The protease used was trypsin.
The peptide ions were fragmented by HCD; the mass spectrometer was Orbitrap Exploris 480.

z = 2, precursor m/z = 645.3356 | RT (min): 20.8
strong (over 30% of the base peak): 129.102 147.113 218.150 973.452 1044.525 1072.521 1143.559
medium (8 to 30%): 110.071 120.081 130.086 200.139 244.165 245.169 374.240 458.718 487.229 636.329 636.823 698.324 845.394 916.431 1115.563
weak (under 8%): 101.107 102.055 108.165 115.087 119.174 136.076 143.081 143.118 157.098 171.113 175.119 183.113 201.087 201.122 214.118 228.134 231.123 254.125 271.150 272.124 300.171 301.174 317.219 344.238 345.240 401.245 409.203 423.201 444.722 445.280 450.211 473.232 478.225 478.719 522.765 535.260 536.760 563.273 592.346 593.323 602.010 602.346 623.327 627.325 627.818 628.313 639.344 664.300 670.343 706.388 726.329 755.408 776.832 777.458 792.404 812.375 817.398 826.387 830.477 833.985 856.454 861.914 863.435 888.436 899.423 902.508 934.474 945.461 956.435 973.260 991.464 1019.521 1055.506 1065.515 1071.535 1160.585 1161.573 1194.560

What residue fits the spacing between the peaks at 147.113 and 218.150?
The gap equals 71.037 and corresponds to alanine (A), which has a residue mass of 71.037.

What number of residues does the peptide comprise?
It has 11 residues.

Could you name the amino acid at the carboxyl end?
K (lysine).

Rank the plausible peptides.
NRYTYFAGVAK [0.99]

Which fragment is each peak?
147.113,y1 +K
218.150,y2 +A
317.219,y3 +V
374.240,y4 +G
445.280,y5 +A
592.346,y6 +F
755.408,y7 +Y
856.454,y8 +T
1019.521,y9 +Y
271.150,b2 +NR
535.260,b4 +YT
698.324,b5 +Y
845.394,b6 +F
423.201,b6++
916.431,b7 +A
458.718,b7++
973.452,b8 +G
487.229,b8++
1072.521,b9 +V
536.760,b9++
1143.559,b10 +A
129.102,y1-H2O
130.086,y1-NH3
200.139,y2-H2O
201.122,y2-NH3
254.125,b2-NH3
956.435,b8-NH3
478.225,b8-H2O++
478.719,b8-NH3++
563.273,b10-H2O++
817.398,a6
888.436,a7
945.461,a8
1044.525,a9
1115.563,a10
636.329,parent-H2O++
636.823,parent-NH3++
143.118,internal VA-CO
157.098,internal GV
171.113,internal VA
228.134,internal AGV
101.107,immonium K
120.081,immonium F
136.076,immonium Y
Likely co-fragmented peptide: AAAVATEQEMAAKTQEMR [z=3] - b2 143.081, y1 175.119, b3 214.118, y6 792.404, y7 863.435, y8 934.474, y9 1065.515, y10 1194.560